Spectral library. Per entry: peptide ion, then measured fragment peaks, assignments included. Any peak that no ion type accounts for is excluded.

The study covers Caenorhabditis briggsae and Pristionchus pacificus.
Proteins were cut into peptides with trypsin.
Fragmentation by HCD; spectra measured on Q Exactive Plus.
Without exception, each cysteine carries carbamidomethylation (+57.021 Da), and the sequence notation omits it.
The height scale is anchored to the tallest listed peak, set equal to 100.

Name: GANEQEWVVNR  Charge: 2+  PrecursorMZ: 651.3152
mz:101.071 int:35 <a2>,
mz:129.066 int:32 <b2>,
mz:159.092 int:8 <immonium W>,
mz:175.119 int:30 <y1>,
mz:216.098 int:12 <NE-CO internal>,
mz:226.082 int:20 <b3-NH3>,
mz:240.097 int:9 <EQ-H2O internal>,
mz:243.109 int:38 <b3>,
mz:244.092 int:49 <NE internal>,
mz:258.109 int:12 <EQ internal>,
mz:289.162 int:83 <y2>,
mz:344.156 int:12 <a4>,
mz:354.142 int:12 <b4-H2O>,
mz:355.123 int:21 <b4-NH3>,
mz:372.151 int:40 <b4>,
mz:388.230 int:99 <y3>,
mz:456.736 int:11 <y7-H2O++>,
mz:483.185 int:21 <b5-NH3>,
mz:487.300 int:75 <y4>,
mz:501.198 int:9 <NEQE internal>,
mz:612.224 int:12 <b6-NH3>,
mz:629.254 int:7 <b6>,
mz:642.805 int:18 <precursor-NH3++>,
mz:673.379 int:100 <y5>,
mz:802.421 int:96 <y6>,
mz:930.480 int:75 <y7>,
mz:1041.503 int:8 <y8-H2O>,
mz:1059.524 int:35 <y8>
Estimated confidence: 0.99

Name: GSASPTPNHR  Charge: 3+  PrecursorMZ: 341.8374
mz:74.061 int:22 <immonium T>,
mz:110.072 int:26 <immonium H>,
mz:117.066 int:54 <a2>,
mz:145.061 int:53 <b2>,
mz:175.119 int:19 <y1>,
mz:198.088 int:24 <b3-H2O>,
mz:262.141 int:44 <y4++>,
mz:303.659 int:19 <y5-H2O++>,
mz:312.664 int:11 <y5++>,
mz:361.191 int:56 <y6++>,
mz:404.706 int:31 <y7++>,
mz:523.273 int:100 <y4>,
mz:624.323 int:20 <y5>,
mz:721.375 int:21 <y6>
Estimated confidence: 0.99